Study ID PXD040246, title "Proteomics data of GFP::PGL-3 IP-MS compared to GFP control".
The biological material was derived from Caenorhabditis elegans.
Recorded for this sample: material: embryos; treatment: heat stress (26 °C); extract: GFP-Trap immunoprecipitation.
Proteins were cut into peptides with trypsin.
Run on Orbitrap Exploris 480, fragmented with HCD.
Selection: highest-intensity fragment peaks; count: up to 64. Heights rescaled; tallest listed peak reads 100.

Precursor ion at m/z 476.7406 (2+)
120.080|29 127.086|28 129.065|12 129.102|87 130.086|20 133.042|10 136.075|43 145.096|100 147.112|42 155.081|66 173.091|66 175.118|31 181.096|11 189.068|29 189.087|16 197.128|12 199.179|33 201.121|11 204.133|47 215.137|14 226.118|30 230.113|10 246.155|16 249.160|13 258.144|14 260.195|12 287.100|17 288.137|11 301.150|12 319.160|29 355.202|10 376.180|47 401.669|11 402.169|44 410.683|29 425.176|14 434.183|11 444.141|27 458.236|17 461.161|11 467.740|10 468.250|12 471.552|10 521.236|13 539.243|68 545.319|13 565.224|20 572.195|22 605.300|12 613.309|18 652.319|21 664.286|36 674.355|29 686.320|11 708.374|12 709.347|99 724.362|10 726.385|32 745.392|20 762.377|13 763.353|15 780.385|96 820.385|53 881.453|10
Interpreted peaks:
147.112 → y(1) +K
204.133 → y(2) +G
319.160 → y(3) +N(deam)
376.180 → y(4) +G
539.243 → y(5) +Y
709.347 → y(7) +GL
780.385 → y(8) +A
173.091 → b(2) +AT
301.150 → b(4) +AG
129.102 → y(1)-H2O
130.086 → y(1)-NH3
763.353 → y(8)-NH3
155.081 → b(2)-H2O
226.118 → b(3)-H2O
145.096 → a(2)
129.065 → int(AG)
230.113 → int(TAG)
136.075 → imm Y
Candidate sequences:
- ATAGLYGN(deam)GK 99%
Mods: deamidation on N8 | Chemical formula: C41H65N11O15 | Calculated monoisotopic mass: 951.4662 Da | Explained intensity: 51% | Backbone bonds with an ion: 8 of 9 | Observed mass: 951.467 Da | Stretches of unproven order: A1-T2